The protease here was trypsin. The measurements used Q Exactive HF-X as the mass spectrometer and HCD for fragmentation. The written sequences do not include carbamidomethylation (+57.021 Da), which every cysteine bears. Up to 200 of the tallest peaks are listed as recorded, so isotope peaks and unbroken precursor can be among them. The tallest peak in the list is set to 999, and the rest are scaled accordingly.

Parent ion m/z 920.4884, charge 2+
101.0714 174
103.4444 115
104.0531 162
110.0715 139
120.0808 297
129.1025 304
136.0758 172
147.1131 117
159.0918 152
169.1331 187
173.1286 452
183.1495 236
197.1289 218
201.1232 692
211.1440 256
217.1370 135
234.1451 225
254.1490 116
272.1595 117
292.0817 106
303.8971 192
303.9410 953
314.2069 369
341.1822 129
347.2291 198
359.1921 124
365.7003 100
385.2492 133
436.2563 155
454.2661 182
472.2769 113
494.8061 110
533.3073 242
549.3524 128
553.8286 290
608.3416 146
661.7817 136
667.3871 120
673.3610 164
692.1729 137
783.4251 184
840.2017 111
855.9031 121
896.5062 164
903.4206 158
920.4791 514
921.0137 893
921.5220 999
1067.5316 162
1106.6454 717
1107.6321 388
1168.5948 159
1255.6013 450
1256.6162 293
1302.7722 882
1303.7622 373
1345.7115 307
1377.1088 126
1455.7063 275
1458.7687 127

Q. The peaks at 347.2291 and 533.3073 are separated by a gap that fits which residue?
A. Delta = 186.0782; match: tryptophan (W) (residue mass 186.0793).

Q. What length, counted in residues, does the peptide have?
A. It has 16 residues.

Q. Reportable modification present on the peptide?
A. Nope.

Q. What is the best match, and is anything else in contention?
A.
#1 SILASLSTFQQMWISK 0.99

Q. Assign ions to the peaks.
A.
b2 201.1232
a2 173.1286
y10 1255.6013
b3 314.2069
y1-H2O 129.1025
immonium F 120.0808
y4 533.3073
y2 234.1451
y3 347.2291
b5-H2O 454.2661
immonium Q 101.0714
immonium M 104.0531
y8 1067.5316
y9 1168.5948
immonium W 159.0918
b4 385.2492
int ASLS 359.1921
int LAS 272.1595
y1 147.1131
int LAS-H2O 254.1490
b5 472.2769